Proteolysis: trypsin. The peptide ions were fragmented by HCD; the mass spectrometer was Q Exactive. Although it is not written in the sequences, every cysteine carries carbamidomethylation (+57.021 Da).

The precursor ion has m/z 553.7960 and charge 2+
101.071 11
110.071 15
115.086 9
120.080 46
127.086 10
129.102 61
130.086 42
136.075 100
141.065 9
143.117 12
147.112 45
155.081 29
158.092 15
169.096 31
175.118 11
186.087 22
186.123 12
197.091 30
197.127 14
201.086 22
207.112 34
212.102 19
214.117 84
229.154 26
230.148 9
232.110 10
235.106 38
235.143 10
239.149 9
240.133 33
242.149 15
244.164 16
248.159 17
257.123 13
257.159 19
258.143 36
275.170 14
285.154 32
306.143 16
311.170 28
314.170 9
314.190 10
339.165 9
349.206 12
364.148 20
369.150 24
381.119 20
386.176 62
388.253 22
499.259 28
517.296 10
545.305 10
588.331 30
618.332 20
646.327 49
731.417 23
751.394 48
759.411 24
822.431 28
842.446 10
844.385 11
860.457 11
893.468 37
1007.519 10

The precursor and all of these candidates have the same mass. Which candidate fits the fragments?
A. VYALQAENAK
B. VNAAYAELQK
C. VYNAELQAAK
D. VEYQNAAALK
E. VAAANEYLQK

Answer: B, VNAAYAELQK. Series b and y, matched ions: 2 for A, 11 for B, 2 for C, 2 for D and 5 for E.

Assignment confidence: almost certain
Fragment annotation: Y immonium 136.075, b2 214.117, y1-18 129.102, y6 751.394, y1 147.112, y1-17 130.086, y8 893.468, y2-17 258.143, b3 285.154, b2-17 197.091, y5 588.331, y7 822.431, y3 388.253, internal-YAE 364.148, a3 257.159, internal-AAY 306.143, y2 275.170, internal-NAA 257.123, a2 186.123, Q immonium 101.071, y4 517.296, y9 1007.519, b4-17 339.165, internal-AEL 314.170
Likely also present: RNDIFITTK [z=2] - y2 248.159, y3 349.206, b3 386.176, b4 499.259, b5 646.327, b6 759.411, b7 860.457